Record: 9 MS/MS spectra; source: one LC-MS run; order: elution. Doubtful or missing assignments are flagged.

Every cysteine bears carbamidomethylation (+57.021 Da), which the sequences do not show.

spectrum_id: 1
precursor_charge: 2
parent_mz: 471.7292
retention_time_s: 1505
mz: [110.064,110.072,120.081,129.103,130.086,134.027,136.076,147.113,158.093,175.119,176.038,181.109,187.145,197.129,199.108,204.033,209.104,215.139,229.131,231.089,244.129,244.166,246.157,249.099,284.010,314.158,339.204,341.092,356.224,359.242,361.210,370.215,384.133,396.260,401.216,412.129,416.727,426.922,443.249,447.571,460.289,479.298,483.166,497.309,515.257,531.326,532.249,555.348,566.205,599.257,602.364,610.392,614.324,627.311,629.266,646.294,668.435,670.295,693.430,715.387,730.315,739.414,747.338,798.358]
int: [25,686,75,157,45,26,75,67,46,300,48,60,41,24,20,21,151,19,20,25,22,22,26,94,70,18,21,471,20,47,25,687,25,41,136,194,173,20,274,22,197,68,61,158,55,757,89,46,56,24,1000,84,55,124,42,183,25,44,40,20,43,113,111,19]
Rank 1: [Carbamyl]-CHAATLAR (prob. 90%)
Modified residues: carbamylation on the N-terminus | Formula: C37H63N15O12S | Explained intensity: 53%
Matched peaks:
  602.364 y6
  531.326 y5
  370.215 y7^2
  110.072 imm. H
  175.119 y1
  460.289 y4
  209.104 internal HA
  181.109 internal HA-CO
  359.242 y3
  158.093 y1-NH3
  187.145 internal TL-CO
  246.157 y2
  361.210 y7-H2O^2
  197.129 internal TL-H2O
  244.129 internal AAT
  229.131 y2-NH3
  215.139 internal TL

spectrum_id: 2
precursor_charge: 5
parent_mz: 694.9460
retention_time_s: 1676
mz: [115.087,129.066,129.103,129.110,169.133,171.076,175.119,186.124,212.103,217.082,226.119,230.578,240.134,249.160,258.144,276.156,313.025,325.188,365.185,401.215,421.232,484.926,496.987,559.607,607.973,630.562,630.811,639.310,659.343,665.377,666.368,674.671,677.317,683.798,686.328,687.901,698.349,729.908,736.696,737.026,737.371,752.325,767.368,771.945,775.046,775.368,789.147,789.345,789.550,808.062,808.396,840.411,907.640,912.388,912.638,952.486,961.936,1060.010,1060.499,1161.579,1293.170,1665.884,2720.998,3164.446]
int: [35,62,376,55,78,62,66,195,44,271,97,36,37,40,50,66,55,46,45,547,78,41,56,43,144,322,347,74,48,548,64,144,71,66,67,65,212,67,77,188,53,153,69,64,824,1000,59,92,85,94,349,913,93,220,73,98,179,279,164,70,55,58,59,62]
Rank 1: GKPNIGQEQPVDDAAEVPQREPEKERGDPER (prob. 90%)
Modified residues: none | Formula: C144H232N46O54 | Explained intensity: 36%
Matched peaks:
  840.411 y22^3
  775.046 y20^3
  401.215 y3
  698.349 y18^3
  186.124 b2
  737.026 y19^3 iso1
  607.973 y15^3
  674.671 y17^3
  952.486 b9
  808.062 y21^3
  736.696 y19^3
  639.310 internal PNIGQE
  175.119 y1
  325.188 internal PNI
  365.185 y6^2

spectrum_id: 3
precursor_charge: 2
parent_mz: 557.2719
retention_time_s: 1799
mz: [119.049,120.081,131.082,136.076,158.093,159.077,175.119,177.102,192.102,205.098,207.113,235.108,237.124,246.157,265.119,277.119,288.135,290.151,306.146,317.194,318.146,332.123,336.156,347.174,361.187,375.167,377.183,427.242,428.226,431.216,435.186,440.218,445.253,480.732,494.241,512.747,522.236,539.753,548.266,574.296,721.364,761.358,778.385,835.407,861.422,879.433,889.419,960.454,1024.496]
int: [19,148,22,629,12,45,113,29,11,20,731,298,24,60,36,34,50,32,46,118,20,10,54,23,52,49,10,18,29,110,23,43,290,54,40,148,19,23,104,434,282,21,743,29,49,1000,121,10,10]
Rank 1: AYTGFEQAAR (prob. 99%)
Modified residues: none | Formula: C49H72N14O16 | Explained intensity: 94%
Matched peaks:
  879.433 y8
  778.385 y7
  207.113 a2
  136.076 imm. Y
  574.296 y5
  235.108 b2
  445.253 y4
  721.364 y6
  512.747 y9-H2O^2
  120.081 imm. F
  317.194 y3
  175.119 y1
  431.216 y8-H2O^2
  548.266 precursor-H2O^2
  246.157 y2
  336.156 b3
  361.187 y6^2
  288.135 internal TGF-H2O
  375.167 b4-H2O
  861.422 y8-H2O
  306.146 internal TGF
  159.077 internal TG
  440.218 y8^2
  265.119 internal YT
  277.119 internal FE
  428.226 y4-NH3
  177.102 internal GF-CO
  237.124 internal YT-CO
  435.186 internal TGFE
  131.082 internal TG-CO
  761.358 y7-NH3
  205.098 internal GF
  318.146 b3-H2O
  522.236 b5-H2O
  427.242 y4-H2O
  158.093 y1-NH3
  1024.496 y9-H2O

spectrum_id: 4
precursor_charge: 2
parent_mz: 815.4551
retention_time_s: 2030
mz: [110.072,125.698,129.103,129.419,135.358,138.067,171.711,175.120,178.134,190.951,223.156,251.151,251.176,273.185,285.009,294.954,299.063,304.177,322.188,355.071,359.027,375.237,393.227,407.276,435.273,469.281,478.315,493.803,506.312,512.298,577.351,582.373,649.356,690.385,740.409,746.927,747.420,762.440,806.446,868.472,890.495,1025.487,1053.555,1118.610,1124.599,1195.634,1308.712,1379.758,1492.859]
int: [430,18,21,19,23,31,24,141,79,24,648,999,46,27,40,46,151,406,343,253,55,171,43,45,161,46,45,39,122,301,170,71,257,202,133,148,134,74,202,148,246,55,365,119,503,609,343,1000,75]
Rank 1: HLALAAYQIHHSLR (prob. 99%)
Modified residues: none | Formula: C74H116N24O18 | Explained intensity: 87%
Matched peaks:
  1379.758 y12
  251.151 b2
  223.156 a2
  1195.634 y10
  1124.599 y9
  110.072 imm. H
  304.177 b3-H2O
  1053.555 y8
  322.188 b3
  1308.712 y11
  512.298 y4
  649.356 y5
  890.495 y7
  806.446 precursor-H2O^2
  690.385 y12^2
  375.237 y3
  577.351 b6
  435.273 b4
  746.927 y13^2
  868.472 b8
  175.120 y1
  740.409 b7
  506.312 b5
  1118.610 b10
  1492.859 y13
  762.440 y6
  478.315 a5
  407.276 a4

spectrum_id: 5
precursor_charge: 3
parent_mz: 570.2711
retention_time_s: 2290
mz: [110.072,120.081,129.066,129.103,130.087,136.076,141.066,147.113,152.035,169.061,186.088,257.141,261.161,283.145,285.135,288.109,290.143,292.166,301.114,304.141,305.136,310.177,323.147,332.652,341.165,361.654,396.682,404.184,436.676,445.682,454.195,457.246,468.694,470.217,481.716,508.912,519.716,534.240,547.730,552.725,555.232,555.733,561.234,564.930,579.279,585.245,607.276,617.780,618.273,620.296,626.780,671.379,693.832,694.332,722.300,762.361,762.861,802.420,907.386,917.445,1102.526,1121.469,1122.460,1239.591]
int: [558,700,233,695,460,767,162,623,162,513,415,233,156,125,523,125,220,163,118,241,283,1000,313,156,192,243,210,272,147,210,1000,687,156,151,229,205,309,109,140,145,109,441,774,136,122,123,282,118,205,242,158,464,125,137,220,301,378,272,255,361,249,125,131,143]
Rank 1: GQHFHGQN[Deamidated]MTIFYK (prob. 99%)
Modified residues: deamidation on N8 | Formula: C78H109N21O21S | Explained intensity: 79%
Matched peaks:
  310.177 y2
  454.195 b8^2
  561.234 b10-H2O^2
  136.076 imm. Y
  120.081 imm. F
  129.103 y1-H2O
  457.246 y3
  147.113 y1
  110.072 imm. H
  285.135 internal HF
  169.061 b2-NH3
  671.379 y5
  130.087 y1-NH3
  186.088 b2
  762.861 y12^2 iso1
  917.445 y7
  323.147 b3
  519.716 b9^2
  762.361 y12^2
  305.136 b3-H2O
  607.276 b5
  802.420 y6
  907.386 b8
  1102.526 y9
  620.296 y10^2
  304.141 b5^2
  257.141 internal HF-CO
  396.682 b7^2
  445.682 b8-NH3^2
  618.273 b11-NH3^2
  292.166 y2-H2O
  626.780 b11^2
  261.161 internal IF
  332.652 b6^2
  470.217 b4
  1239.591 y10
  694.332 y11^2 iso1
  1121.469 b10-H2O
  693.832 y11^2
  579.279 a5
  617.780 b11-H2O^2
  301.114 internal GQN[Deamidated]

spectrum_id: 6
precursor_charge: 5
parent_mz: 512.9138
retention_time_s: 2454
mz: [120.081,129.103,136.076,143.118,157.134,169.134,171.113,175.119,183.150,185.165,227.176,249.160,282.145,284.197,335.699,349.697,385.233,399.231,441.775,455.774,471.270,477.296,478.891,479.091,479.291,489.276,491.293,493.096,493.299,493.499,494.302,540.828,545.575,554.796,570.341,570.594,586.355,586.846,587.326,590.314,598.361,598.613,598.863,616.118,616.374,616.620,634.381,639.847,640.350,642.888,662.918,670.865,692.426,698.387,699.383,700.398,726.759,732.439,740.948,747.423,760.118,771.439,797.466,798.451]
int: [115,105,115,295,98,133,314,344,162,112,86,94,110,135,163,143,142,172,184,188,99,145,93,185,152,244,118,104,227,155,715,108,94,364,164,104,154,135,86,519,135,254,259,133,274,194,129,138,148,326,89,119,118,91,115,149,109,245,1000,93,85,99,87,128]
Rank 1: VALVGHRHPLPVLAYVRLTHRR (prob. 90%)
Modified residues: none | Formula: C117H194N40O25 | Explained intensity: 42%
Matched peaks:
  740.948 y12^2
  494.302 y12^3
  175.119 y1
  642.888 y10^2
  171.113 b2
  143.118 a2
  732.439 y12-NH3^2
  493.299 y21^5 iso1
  479.091 y20^5 iso1
  493.499 y21^5 iso2
  479.291 y20^5 iso2
  284.197 b3
  634.381 y10-NH3^2
  692.426 y11^2
  136.076 imm. Y
  726.759 y18^3
  540.828 b10^2
  493.096 y21^5
  478.891 y20^5

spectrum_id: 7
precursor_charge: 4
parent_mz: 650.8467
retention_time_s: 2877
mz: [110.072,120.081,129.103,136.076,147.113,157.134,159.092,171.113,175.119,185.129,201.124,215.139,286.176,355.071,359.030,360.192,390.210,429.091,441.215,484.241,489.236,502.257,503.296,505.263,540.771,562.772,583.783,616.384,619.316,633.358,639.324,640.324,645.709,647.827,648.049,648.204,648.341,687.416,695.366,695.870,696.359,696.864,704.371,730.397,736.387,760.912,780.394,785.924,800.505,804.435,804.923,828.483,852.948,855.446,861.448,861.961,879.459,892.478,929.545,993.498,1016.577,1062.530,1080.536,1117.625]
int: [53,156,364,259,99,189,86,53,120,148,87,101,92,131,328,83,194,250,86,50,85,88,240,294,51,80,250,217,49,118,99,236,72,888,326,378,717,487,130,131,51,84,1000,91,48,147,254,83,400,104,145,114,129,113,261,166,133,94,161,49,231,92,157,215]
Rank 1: KYPYVEVNSILGIDSAYDRNRK (prob. 90%)
Modified residues: none | Formula: C116H182N32O36 | Explained intensity: 39%
Matched peaks:
  704.371 y12^2
  647.827 y11^2
  129.103 y1-H2O
  505.263 y8^2
  861.448 y15^2
  136.076 imm. Y
  780.394 b6
  1080.536 b9
  760.912 y13^2
  879.459 b7
  695.870 y12-H2O^2 iso1
  695.366 y12-H2O^2
  804.435 y14^2
  147.113 y1
  1062.530 b9-H2O
  730.397 b13-NH3^2
  489.236 internal PYVE
  360.192 internal PYV
  562.772 y9^2
  540.771 b9^2
  993.498 b8
  619.316 y10^2

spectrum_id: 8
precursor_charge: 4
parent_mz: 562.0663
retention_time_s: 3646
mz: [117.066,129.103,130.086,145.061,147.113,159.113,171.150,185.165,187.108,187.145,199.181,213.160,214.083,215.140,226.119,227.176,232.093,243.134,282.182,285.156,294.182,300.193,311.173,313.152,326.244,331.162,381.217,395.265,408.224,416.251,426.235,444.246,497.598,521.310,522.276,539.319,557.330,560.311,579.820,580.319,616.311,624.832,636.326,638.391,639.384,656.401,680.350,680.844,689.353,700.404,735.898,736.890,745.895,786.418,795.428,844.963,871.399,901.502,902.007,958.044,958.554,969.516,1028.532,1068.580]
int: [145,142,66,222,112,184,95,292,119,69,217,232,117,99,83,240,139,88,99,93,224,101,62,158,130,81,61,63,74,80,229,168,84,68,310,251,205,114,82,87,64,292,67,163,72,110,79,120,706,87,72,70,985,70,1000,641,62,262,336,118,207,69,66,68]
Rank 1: SGSVLLVVLEEAQRKNPMFK (prob. 99%)
Modified residues: none | Formula: C100H169N27O29S | Explained intensity: 87%
Matched peaks:
  795.428 y13^2
  745.895 y12^2
  689.353 y11^2
  844.963 y14^2
  902.007 b17-H2O^2
  522.276 y4
  185.165 internal VL-CO
  624.832 y10^2
  901.502 y15^2
  539.319 b6-H2O
  227.176 internal LL
  213.160 internal VL
  426.235 b5-H2O
  294.182 y2
  145.061 b2
  199.181 internal LL-CO
  958.554 y16^2 iso1
  557.330 b6
  159.113 internal SV-CO
  444.246 b5
  638.391 b7-H2O
  313.152 b4-H2O
  117.066 a2
  129.103 y1-H2O
  232.093 b3
  326.244 internal VLL
  680.844 y11-NH3^2
  187.108 internal SV
  958.044 y16^2
  214.083 b3-H2O
  560.311 y9^2
  147.113 y1
  656.401 b7
  300.193 internal SVL
  282.182 internal SVL-H2O
  215.140 internal LE-CO
  243.134 internal LE
  497.598 y12^3
  331.162 b4
  416.251 a5
  680.350 y11-H2O^2
  736.890 y12-H2O^2
  786.418 y13-H2O^2
  130.086 y1-NH3

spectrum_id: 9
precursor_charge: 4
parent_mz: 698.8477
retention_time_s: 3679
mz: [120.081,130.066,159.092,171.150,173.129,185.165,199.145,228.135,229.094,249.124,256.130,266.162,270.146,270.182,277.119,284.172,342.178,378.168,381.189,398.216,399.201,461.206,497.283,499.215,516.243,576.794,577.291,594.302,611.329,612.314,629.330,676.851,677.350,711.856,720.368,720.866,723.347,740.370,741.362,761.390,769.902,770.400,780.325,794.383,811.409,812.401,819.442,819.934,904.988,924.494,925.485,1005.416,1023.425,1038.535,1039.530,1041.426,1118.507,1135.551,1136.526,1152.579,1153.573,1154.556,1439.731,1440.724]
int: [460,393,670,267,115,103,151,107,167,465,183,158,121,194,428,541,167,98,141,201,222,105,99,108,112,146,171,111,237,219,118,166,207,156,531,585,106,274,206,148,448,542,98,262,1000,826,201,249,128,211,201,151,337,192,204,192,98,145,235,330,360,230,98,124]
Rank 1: FETTMTSWGLVVSSINNIAEN[Deamidated]VNHK (prob. 75%); alternatively FETTMTSWGLVVSSINNIAENVN[Deamidated]HK (prob. 15%)
Matched peaks (top candidate):
  812.401 y7
  159.092 imm. W
  720.866 y13^2
  770.400 y14^2
  284.172 y2
  249.124 a2
  120.081 imm. F
  277.119 b2
  1153.573 y10
  1023.425 b9-H2O
  171.150 internal VV-CO
  794.383 y7-H2O
  819.934 y15^2
  1136.526 b10-H2O
  612.314 y5
  677.350 y12^2
  741.362 y6
  1039.530 y9
  398.216 y3
  925.485 y8
  270.182 internal GLV
  577.291 y10^2
  342.178 internal INN
  229.094 internal NN
  266.162 y2-H2O
  711.856 y13-H2O^2
  199.145 internal VV
  761.390 y14-H2O^2
  1135.551 y10-H2O
  381.189 y3-NH3
  904.988 y17^2
  1440.724 y13
  228.135 internal IN
  723.347 y6-H2O
  461.206 b4-H2O
  497.283 y4
  378.168 b3
  780.325 b7-H2O

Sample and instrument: Sample: Homo sapiens. Proteolysis: trypsin. The experiment used HCD for fragmentation.